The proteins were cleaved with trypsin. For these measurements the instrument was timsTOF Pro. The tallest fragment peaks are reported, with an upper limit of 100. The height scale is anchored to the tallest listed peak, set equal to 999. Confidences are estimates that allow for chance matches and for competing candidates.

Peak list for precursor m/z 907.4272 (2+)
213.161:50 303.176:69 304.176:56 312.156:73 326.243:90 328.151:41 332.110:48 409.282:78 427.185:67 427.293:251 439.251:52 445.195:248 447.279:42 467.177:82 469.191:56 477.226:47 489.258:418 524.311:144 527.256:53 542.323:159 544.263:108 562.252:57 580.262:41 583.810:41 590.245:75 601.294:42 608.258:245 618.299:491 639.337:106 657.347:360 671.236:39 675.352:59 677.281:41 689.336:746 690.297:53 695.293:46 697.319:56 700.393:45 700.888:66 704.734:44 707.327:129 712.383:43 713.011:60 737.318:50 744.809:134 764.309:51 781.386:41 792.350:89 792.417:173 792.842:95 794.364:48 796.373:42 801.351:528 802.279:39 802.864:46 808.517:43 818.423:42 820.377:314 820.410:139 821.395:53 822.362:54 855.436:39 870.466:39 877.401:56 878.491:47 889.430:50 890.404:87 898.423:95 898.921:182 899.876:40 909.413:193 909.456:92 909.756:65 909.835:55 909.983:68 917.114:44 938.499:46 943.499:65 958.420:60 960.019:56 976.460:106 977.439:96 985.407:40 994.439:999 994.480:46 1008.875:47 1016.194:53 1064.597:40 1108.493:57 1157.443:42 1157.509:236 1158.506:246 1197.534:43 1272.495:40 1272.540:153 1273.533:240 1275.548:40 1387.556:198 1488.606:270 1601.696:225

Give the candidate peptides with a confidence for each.
LVITDDYSAM[Oxidation]AEWGAR 99%

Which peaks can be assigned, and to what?
213.161: b2+ | 303.176: y3+ | 326.243: b3+ | 332.110: int. TDD | 409.282: b4-H2O+ | 427.293: b4+ | 445.195: int. ITDD | 489.258: y4+ | 524.311: b5-H2O+ | 542.323: b5+ | 618.299: y5+ | 639.337: b6-H2O+ | 657.347: b6+ | 689.336: y6+ | 744.809: y13++ | 792.350: y14-H2O++ | 792.417: a7+ | 792.842: y14-NH3++ | 801.351: y14++ | 820.410: b7+ | 889.430: b8-H2O+ | 898.423: prec-H2O++ | 898.921: prec-NH3++ | 994.439: y9+ | 1157.509: y10+ | 1158.506: y10+ isotope | 1272.540: y11+ | 1387.556: y12+ | 1488.606: y13+ | 1601.696: y14+

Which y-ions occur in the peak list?
y3, y4, y5, y6, y9, y10, y11, y12, y13 and y14.

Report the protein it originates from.
Glucosamine-6-phosphate isomerase (JYZ213_LOCUS16155, A0A814H3J5, Adineta steineri), residues 3 to 18; number of other genes with the same peptide: 2.

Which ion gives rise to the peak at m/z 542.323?
m/z 542.323 is identified as b5+, representing the first 5 residues (LVITD), charge 1+.